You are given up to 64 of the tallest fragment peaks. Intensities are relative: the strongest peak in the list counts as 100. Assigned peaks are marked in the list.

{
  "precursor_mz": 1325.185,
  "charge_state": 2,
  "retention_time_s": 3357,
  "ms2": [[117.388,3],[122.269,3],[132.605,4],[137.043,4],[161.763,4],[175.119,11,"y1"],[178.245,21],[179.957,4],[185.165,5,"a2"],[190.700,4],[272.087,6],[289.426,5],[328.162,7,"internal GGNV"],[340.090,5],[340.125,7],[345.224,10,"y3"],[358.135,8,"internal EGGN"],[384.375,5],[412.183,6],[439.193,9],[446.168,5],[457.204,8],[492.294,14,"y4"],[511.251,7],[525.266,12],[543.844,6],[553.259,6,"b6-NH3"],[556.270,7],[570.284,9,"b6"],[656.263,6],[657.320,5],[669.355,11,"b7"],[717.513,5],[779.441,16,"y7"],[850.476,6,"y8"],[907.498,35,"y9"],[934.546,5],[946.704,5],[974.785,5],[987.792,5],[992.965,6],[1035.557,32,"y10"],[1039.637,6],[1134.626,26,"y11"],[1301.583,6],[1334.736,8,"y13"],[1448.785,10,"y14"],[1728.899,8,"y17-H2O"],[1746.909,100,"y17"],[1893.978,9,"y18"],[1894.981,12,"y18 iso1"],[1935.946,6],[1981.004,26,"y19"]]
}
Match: LVEGGNVSFPSNNSLVQGASSLFGIR
ID confidence: secure
Lower-ranked matches: -
Theoretical neutral mass: 2648.3558 Da
Intensity explained: 65%
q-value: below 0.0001
Residues whose order the peaks leave open: L1-N6, P10-N12, S14-L15, S20-L22, G24-I25

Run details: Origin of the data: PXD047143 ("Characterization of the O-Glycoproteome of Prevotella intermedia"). The sample was obtained from Prevotella intermedia ATCC 25611 = DSM 20706. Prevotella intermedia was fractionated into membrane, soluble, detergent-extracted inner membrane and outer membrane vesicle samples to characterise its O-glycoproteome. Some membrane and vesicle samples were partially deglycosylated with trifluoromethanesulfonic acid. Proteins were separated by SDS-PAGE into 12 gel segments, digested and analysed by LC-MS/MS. Recorded for this sample: strain: ATCC 25611. For digestion, trypsin was used. The spectra were recorded on Orbitrap Fusion Lumos.